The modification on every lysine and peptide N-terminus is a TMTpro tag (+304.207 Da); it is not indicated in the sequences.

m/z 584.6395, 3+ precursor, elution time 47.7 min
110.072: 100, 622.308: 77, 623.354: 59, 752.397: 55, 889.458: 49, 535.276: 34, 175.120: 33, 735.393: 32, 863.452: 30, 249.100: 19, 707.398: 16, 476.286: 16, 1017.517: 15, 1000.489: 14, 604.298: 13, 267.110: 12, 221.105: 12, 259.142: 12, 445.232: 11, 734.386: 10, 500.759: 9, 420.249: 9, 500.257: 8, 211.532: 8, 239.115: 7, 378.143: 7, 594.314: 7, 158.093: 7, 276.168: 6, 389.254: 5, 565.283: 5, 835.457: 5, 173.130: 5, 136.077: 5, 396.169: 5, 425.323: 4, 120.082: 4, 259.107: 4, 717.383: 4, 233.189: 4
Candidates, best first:
1. DN(deam)SIQHEFSLTR (near certain)
Modifications: deamidation on N2 | Formula: C69[13C]7H119N19[15N]2O26 | Calculated monoisotopic mass: 1750.8811 Da | Precursor mass error: +8.9 ppm | Bond coverage: 11 of 11 | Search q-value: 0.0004 | Protein's organism: Mus musculus
Peaks accounted for: imm. H 110.072; imm. F 120.082; y1-NH3 158.093; y1 175.120; int. HE-CO 239.115; int. HE-H2O 249.100; y2-NH3 259.142; int. HE 267.110; y2 276.168; y3 389.254; b1 420.249; y7(2+) 445.232; y4 476.286; y8-H2O(2+) 500.257; b6(2+) 500.759; b2 535.276; b7(2+) 565.283; a3 594.314; b3-H2O 604.298; b3 622.308; y5 623.354; a4 707.398; b4-H2O 717.383; y6-H2O 734.386; b4 735.393; y6 752.397; a5 835.457; b5 863.452; y7 889.458; y8 1017.517

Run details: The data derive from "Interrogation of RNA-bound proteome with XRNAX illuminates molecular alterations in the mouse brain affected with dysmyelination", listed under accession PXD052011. The sample is from Mus musculus. Recorded for this sample: material: whole brain. The enzyme used for digestion was trypsin. For these measurements the instrument was Q Exactive HF-X and fragmentation was done by HCD.